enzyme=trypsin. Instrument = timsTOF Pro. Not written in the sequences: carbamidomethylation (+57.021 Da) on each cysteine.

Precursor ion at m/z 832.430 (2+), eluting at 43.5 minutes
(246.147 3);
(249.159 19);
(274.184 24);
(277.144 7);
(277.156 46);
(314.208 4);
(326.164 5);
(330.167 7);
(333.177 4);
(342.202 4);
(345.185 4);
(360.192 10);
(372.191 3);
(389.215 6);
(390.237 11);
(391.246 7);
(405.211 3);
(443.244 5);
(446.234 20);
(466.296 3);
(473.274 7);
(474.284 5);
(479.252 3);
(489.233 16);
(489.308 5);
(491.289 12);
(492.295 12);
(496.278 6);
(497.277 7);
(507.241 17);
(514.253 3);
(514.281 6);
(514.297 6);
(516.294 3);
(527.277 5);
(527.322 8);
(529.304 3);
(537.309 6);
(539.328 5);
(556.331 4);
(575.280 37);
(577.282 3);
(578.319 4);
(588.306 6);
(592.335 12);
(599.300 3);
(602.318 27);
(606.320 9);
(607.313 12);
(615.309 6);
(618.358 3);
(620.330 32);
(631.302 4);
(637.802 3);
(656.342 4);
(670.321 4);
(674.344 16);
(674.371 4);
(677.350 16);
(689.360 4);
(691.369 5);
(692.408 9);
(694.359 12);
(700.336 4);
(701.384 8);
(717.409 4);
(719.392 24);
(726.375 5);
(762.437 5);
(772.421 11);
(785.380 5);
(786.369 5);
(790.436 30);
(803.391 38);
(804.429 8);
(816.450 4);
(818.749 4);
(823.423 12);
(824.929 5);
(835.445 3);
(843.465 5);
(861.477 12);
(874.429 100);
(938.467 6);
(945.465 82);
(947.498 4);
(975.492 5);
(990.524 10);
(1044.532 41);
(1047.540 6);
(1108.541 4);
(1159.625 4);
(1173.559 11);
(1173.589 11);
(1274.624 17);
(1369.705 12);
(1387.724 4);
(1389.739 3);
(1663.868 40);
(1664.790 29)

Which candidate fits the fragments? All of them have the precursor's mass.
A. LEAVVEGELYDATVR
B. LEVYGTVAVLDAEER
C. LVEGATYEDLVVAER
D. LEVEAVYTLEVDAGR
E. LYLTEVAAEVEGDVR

The answer is LYLTEVAAEVEGDVR, option E. Series b and y, matched ions: 1 for A, 1 for B, 1 for C, 2 for D and 21 for E.

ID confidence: high, 99%
Peak identities: a2 at 249.16 | y2 at 274.18 | b2 at 277.16 | int(TEV) at 330.17 | y3-NH3 at 372.19 | y3 at 389.22 | b3 at 390.24 | y4 at 446.23 | b4-H2O at 473.27 | b4 at 491.29 | y10-NH3²⁺ at 514.25 | y5 at 575.28 | a5 at 592.34 | b5-H2O at 602.32 | b5 at 620.33 | y6-H2O at 656.34 | y6 at 674.34 | y13²⁺ at 694.36 | b6-H2O at 701.38 | b6 at 719.39 | a7 at 762.44 | b7-H2O at 772.42 | y7-H2O at 785.38 | y7-NH3 at 786.37 | b7 at 790.44 | y7 at 803.39 | precursor-H2O²⁺ at 823.42 | b8-H2O at 843.47 | b8 at 861.48 | y8 at 874.43 | y9 at 945.47 | b9 at 990.52 | y10 at 1044.53 | y11 at 1173.59 | y12 at 1274.62 | y13-H2O at 1369.71 | y13 at 1387.72